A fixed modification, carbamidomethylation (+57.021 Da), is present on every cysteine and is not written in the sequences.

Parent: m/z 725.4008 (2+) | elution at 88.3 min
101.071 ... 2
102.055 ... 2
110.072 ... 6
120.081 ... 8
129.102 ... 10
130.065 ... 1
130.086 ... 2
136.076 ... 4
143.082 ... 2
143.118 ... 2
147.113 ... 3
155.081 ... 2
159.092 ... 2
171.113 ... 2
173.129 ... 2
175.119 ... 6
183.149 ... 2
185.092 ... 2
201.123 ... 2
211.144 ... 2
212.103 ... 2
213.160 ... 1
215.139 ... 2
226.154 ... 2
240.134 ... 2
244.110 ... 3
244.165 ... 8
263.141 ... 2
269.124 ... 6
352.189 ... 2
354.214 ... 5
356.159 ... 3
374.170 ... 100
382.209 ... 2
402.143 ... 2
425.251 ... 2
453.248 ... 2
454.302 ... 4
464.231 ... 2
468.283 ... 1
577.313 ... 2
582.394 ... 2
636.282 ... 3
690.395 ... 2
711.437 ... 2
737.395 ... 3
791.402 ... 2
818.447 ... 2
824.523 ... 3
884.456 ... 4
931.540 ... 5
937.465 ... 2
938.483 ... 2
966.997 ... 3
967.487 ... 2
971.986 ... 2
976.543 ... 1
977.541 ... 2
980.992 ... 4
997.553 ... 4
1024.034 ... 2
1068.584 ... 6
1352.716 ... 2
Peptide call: PGGGIALFSQSFIR (90%)
Modifications: none
Molecular formula: C67H104N18O18
Error: +6.5 ppm
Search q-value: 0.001
Source protein: 2-oxoadipate dioxygenase/decarboxylase (MXAN_0331, Q1DFG8)
Protein positions: 48-61
Protein's organism: Myxococcus xanthus
Observed mass: 1448.787 Da
Order taken from the database: P1-G2, S9-I13
Fragment matches:
101.071  Q immonium
120.081  F immonium
155.081  b2
175.119  y1
212.103  b3
269.124  b4
354.214  a5
382.209  b5
425.251  a6
453.248  b6
737.395  y6
884.456  y7
997.553  y8
1068.584  y9

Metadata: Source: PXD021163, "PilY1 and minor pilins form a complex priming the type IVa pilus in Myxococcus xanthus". Taxonomy: Myxococcus xanthus DK 1622. Conditions of this sample: strain: DK1622 derivative. Protein digestion was performed with trypsin. The instrument in this experiment was Q Exactive.